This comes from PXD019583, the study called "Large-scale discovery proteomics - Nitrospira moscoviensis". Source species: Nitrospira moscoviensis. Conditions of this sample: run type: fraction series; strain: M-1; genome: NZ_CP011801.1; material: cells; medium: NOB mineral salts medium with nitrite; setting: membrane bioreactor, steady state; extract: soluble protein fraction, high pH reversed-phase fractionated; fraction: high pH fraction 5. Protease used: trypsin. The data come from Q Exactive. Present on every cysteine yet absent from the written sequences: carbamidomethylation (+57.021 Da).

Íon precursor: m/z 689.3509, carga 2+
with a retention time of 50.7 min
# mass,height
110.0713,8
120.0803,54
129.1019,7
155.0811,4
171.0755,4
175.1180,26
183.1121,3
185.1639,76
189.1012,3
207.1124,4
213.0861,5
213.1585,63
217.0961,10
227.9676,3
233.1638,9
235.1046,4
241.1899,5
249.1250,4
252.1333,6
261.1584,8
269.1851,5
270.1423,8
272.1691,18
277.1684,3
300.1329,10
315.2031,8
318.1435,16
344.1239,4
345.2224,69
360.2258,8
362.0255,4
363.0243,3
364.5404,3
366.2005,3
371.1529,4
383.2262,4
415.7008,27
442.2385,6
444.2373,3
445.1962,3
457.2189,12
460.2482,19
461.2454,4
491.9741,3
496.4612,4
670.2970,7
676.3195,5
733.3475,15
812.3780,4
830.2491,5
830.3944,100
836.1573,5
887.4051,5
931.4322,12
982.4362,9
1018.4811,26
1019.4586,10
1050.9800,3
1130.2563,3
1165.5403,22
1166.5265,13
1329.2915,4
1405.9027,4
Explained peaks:
imm(F)	120.0803
internal PG	155.0811
y1	175.1180
a2	185.1639
internal FS-CO	207.1124
b2	213.1585
internal FS-H2O	217.0961
internal LF-CO	233.1638
internal FS	235.1046
internal LF	261.1584
y3	345.2224
b3	360.2258
internal PGSE	371.1529
y8 2+	415.7008
y4-H2O	442.2385
y9-H2O 2+	457.2189
y4	460.2482
y6	676.3195
y7	733.3475
y8-H2O	812.3780
y8	830.3944
y10	1018.4811
y11	1165.5403
ID: VLFSTPGSEN[Deamidated]AVR [99%]
Mods: deamidation on N10; Elemental formula: C60H96N16O21; Monoisotopic mass: 1376.6936 Da; Matched intensity: 71%; Bond coverage: 8 of 12; Protein's organism: Nitrospira moscoviensis; Measured neutral mass: 1376.687 Da